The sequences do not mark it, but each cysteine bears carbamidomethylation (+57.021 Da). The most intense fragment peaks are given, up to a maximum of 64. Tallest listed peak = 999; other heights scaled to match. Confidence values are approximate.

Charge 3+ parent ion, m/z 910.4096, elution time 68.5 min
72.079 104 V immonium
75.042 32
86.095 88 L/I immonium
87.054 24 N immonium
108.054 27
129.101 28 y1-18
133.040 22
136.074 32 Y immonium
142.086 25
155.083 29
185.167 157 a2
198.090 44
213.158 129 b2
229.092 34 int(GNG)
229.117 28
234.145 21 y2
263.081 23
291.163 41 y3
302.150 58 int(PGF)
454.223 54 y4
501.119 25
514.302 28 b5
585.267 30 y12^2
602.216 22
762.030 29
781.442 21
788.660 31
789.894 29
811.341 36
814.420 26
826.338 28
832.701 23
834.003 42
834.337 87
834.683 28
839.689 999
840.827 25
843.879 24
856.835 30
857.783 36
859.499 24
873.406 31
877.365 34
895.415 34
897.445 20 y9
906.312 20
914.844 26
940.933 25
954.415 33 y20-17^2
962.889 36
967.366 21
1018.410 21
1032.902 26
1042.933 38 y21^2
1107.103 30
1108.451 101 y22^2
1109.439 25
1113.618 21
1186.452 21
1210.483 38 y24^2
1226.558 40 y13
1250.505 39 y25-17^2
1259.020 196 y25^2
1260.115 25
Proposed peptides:
1. VIPGFMCQGGDFTAGNGTGGESIYGSK with a sodium ion in place of a proton (+21.982 Da); the site is not settled, weak, 40%
Neutral mass: 2728.207 Da

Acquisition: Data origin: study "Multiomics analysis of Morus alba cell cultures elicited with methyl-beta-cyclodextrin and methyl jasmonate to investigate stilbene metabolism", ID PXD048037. Taxonomy: Morus alba. Recorded for this sample: material: suspension culture cells; extract: total protein, phenol extraction, tryptic digest; time: 24 h. Protease for the digest: trypsin. Tandem mass spectra were obtained on 6550 iFunnel Q-TOF LC/MS by means of CID fragmentation.